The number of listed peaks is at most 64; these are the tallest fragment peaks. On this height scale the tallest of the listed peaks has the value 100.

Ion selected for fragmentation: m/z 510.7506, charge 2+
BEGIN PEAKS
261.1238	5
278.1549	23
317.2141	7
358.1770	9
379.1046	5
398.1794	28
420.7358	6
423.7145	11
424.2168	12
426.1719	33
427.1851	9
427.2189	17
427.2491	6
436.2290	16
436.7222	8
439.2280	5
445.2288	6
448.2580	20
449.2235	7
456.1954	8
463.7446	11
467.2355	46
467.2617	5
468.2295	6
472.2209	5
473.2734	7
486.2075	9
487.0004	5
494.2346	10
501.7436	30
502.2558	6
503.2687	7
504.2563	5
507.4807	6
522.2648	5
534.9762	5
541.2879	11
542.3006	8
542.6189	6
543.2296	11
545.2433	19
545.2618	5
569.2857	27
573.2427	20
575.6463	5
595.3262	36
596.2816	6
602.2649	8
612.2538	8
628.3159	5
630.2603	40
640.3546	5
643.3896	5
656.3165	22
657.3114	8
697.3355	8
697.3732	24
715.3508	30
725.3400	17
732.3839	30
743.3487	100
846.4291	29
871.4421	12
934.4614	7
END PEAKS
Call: SSGGHFGLKM (prob. 99%)
Mods: none
Chemical formula: C44H69N13O13S
Mass error: +0.8 ppm
Share of listed intensity explained: 63%
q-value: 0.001
Organism: Mus musculus
Residues the ladder does not order: none
Peak annotations:
| m/z | ion |
|---|---|
| 278.1549 | y2+ |
| 448.2580 | y4+ |
| 595.3262 | y5+ |
| 732.3839 | y6+ |
| 846.4291 | y8+ |
| 423.7145 | y8++ |
| 467.2355 | y9++ |
| 426.1719 | b5+ |
| 573.2427 | b6+ |
| 630.2603 | b7+ |
| 743.3487 | b8+ |
| 871.4421 | b9+ |
| 436.2290 | b9++ |
| 261.1238 | y2-NH3+ |
| 715.3508 | y6-NH3+ |
| 358.1770 | y6-NH3++ |
| 612.2538 | b7-H2O+ |
| 725.3400 | b8-H2O+ |
| 427.2189 | b9-H2O++ |
| 398.1794 | a5+ |
| 545.2433 | a6+ |
| 602.2649 | a7+ |
| 501.7436 | prec-H2O++ |

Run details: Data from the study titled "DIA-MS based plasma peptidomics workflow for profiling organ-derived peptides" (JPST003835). Sample: Mus musculus. Take into account that no protease digestion was applied to these peptides. Instrument = timsTOF HT.